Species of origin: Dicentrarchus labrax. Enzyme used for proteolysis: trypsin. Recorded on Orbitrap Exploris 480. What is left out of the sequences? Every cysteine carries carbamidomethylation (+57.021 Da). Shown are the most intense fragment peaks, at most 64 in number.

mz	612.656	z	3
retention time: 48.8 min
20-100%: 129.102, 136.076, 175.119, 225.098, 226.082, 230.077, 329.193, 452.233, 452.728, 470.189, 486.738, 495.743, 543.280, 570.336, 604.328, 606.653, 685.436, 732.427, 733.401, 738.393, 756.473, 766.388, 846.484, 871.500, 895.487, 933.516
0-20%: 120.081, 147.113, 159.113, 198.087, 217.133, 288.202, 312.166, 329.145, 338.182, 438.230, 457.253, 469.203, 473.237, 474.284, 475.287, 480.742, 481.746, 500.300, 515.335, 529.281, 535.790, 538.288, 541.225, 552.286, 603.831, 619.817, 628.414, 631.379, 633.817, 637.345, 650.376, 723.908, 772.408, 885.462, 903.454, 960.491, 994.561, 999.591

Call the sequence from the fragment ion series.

The precursor's neutral mass is 1834.946 Da, given m/z 612.656 and charge 3+.

With water plus a proton (19.018) as the starting point, the y ladder from the C-terminus reads:
y1 175.119: +156.101 = R
y3 329.193: +154.074 = a mass that would fit G + P
y4 457.253: +128.060 = Q
y5 570.336: +113.083 = L/I
y6 733.401: +163.065 = Y
y7 846.484: +113.083 = L/I
y8 933.516: +87.032 = S
Delta (MH+ - last y): 902.44 = a stretch that the mass alone does not identify

b series, N-terminal residue first, counted from a proton (1.007):
b 474.284: +473.277 = a stretch that the mass alone does not identify
b 637.345: +163.061 = Y
b 766.388: +129.043 = E
b 903.454: +137.066 = H

Reading, N- to C-terminus: [473.277]YEHSLYLQ[154.074]R (unresolved stretches are given as masses). Each L may be isoleucine.

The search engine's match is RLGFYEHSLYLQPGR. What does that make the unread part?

RLGF weighs 473.275, for the gap of 473.277.
PG weighs 154.074, for the gap of 154.074.
The whole peptide comes to 1834.948 Da, against 1834.946 measured.

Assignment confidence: 99%
Explained peaks:
ion	m/z
y1	175.119
y3	329.193
y4	457.253
y5	570.336
y6	733.401
y7	846.484
y8	933.516
y9++	535.790
b4	474.284
b5	637.345
b6	766.388
b7	903.454
b8++	495.743
b9++	552.286
b10++	633.817
y3-NH3	312.166
b8-H2O++	486.738
b9-H2O++	543.280
a6	738.393
precursor-H2O+++	606.653
internal HS	225.098
internal HSL	338.182
Imm-F	120.081
Imm-Y	136.076